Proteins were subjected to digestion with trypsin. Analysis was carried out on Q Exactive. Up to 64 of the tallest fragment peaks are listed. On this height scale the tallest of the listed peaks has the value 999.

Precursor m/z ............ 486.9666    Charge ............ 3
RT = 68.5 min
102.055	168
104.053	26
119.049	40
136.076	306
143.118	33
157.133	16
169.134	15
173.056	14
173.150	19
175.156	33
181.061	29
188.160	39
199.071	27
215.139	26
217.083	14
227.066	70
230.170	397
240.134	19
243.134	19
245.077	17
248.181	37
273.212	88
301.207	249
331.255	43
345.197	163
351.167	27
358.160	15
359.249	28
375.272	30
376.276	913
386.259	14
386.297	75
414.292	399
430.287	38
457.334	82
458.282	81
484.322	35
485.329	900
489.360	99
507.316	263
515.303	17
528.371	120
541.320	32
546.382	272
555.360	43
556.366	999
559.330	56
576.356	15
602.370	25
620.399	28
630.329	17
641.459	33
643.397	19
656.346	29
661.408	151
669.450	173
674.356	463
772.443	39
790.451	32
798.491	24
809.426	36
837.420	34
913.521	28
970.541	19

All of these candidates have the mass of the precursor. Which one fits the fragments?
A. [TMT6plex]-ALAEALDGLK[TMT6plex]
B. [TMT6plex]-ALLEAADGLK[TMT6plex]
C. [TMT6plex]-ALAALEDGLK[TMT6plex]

[TMT6plex]-ALAALEDGLK[TMT6plex] (C).

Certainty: 99%
Explained peaks: b4 556.366, y1 376.276, b3 485.329, b2 414.292, tag ion 230.170, y3 546.382, b1 301.207, b5 669.450, immonium E 102.055, y4 661.408, y3-H2O 528.371, y2 489.360, a1 273.212, a3 457.334, a2 386.297, int(ED-H2O) 227.066, y5-H2O 772.443, a5 641.459, y5 790.451, y1-NH3 359.249, b7 913.521, int(LE-CO) 215.139, b6 798.491, int(LE) 243.134, b8 970.541, y4-H2O 643.397, int(ED) 245.077, int(LED) 358.160, int(DG) 173.056, int(ED-CO) 217.083